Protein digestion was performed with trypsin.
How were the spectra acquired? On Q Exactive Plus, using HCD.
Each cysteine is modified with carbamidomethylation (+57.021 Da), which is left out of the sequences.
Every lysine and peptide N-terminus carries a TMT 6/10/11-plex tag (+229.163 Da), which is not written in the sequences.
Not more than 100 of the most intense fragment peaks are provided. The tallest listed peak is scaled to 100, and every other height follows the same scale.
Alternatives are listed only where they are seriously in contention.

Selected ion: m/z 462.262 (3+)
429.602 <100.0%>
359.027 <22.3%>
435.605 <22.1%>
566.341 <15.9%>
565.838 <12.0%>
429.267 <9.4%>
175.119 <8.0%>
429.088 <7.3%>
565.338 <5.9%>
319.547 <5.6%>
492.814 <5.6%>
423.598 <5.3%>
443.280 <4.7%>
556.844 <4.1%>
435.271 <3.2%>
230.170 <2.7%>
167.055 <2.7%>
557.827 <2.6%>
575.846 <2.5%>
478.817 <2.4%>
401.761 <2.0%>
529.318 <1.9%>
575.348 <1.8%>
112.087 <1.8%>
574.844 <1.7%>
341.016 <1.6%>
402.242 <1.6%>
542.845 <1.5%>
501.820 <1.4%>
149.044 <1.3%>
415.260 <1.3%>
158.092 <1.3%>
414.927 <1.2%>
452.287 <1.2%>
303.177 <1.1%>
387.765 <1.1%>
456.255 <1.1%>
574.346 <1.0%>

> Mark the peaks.
175.119 [y1 +R]; 303.177 [y2 +Q]; 402.242 [y3 +V]; 401.761 [b3^2 +NTK]; 158.092 [y1-NH3]; 443.280 [b4-H3PO4^2]; 492.814 [b5-H3PO4^2]; 556.844 [b6-H3PO4^2]; 429.602 [prec-H3PO4^3]; 456.255 [prec-H2O^3]; 112.087 [Imm-R-NH3]; 230.170 [cleaved tag]

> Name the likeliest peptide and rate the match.
NTKT(ph)VQR
Probability correct: 85%
Competing matches: NT(ph)KTVQR (confidence 15%)

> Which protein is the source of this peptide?
non-specific serine/threonine protein kinase (slkb, B8A4S3), residues 180 to 186.

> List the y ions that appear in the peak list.
y1, y2 and y3.

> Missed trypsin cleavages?
1 in total, after K3.

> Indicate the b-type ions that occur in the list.
b3.